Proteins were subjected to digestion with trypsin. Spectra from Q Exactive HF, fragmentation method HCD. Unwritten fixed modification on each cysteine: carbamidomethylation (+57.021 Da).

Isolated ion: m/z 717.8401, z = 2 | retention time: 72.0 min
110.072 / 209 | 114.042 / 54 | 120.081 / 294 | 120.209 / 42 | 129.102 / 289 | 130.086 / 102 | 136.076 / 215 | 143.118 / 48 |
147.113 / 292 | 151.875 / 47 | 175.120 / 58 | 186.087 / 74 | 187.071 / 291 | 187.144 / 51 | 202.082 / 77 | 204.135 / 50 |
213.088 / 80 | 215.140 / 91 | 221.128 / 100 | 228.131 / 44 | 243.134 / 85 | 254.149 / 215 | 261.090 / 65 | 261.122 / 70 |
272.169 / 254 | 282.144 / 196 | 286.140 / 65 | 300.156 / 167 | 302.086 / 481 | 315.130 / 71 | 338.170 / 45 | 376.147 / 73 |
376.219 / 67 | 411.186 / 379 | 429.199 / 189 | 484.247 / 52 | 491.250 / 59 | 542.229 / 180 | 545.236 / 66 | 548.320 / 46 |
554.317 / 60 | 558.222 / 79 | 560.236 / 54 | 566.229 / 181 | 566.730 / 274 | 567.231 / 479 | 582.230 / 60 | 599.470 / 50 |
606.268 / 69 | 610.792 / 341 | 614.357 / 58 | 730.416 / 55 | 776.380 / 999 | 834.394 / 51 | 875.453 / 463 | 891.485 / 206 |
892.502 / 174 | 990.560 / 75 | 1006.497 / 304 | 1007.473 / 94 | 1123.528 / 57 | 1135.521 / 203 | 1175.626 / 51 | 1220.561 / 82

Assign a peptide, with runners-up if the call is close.
1. EGIEMVGLDDAASK 99%

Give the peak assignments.
y(1)-H2O at 129.102, y(1)-NH3 at 130.086, y(1) at 147.113, b(2) at 187.071, internal IE-CO at 215.140, internal IE at 243.134, internal EM at 261.090, b(3)-H2O at 282.144, internal GLD at 286.140, b(3) at 300.156, y(4) at 376.219, b(4)-H2O at 411.186, b(4) at 429.199, y(5) at 491.250, b(5)-H2O at 542.229, b(5) at 560.236, y(6) at 606.268, y(8) at 776.380, y(9) at 875.453, y(10) at 1006.497, y(11) at 1135.521

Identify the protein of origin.
E2F transcription factor-like E2FE (E2FE, Q8LSZ4), residues 53 to 66; the same sequence is also encoded elsewhere (other genes: 1).